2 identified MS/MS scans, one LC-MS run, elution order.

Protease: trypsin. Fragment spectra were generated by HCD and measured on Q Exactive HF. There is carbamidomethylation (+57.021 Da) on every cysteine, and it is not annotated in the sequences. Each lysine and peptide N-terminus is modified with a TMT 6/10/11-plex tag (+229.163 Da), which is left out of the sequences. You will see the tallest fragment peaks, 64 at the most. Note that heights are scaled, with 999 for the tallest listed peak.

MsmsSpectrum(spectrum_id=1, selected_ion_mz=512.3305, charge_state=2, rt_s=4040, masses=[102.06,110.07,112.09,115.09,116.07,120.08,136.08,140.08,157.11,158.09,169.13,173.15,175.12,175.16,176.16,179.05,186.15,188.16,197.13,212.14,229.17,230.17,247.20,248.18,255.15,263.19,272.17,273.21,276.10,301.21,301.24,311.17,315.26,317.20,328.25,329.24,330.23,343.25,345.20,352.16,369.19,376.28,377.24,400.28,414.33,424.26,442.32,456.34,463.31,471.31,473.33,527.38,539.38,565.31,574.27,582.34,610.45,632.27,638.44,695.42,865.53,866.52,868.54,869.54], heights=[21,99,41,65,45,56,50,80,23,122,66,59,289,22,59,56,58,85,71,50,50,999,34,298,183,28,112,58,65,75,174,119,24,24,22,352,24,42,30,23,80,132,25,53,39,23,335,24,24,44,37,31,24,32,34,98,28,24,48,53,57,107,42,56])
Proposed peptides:
1. VIPVNPR, fairly confident, 85%
Molecular formula: C44[13C]4H83N12[15N]O11 | Precursor mass error: +2.4 ppm | Matched intensity: 57% | Bonds covered: 6 of 6 | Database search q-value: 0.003
Labelled peaks:
112.09 → imm R-NH3
157.11 → y1-H2O
158.09 → y1-NH3
175.12 → y1
230.17 → cleaved tag
255.15 → y2-NH3
272.17 → y2
301.24 → a1
311.17 → internal PVN
329.24 → b1
369.19 → y3-NH3
414.33 → a2
424.26 → internal IPVN
442.32 → b2
539.38 → b3
565.31 → y5-NH3
582.34 → y5
610.45 → a4
638.44 → b4
695.42 → y6

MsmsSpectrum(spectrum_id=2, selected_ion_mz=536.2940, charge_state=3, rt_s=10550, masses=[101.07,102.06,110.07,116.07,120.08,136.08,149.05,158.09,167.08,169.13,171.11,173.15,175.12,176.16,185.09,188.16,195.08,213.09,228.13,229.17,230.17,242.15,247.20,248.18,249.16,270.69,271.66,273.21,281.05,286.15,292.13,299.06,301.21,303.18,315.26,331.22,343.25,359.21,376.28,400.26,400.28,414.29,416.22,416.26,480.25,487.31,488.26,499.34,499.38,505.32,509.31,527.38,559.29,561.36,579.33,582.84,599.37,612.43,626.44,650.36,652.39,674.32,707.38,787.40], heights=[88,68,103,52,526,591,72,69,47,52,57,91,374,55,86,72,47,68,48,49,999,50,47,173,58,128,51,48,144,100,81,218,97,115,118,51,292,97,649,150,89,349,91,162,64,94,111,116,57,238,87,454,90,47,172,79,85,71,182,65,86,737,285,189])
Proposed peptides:
1. EEADLLGAYLQR, confident, 99%
Molecular formula: C68[13C]4H116N17[15N]O23 | Precursor mass error: +2.3 ppm | Matched intensity: 44% | Bonds covered: 11 of 11 | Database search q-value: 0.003
Labelled peaks:
101.07 → imm Q
102.06 → imm E
136.08 → imm Y
158.09 → y1-NH3
175.12 → y1
230.17 → cleaved tag
242.15 → internal LGA
286.15 → y2-NH3
292.13 → internal GAY
303.18 → y2
331.22 → a1
359.21 → b1
416.26 → y3
488.26 → b2
559.29 → b3
579.33 → y4
650.36 → y5
674.32 → b4
707.38 → y6
787.40 → b5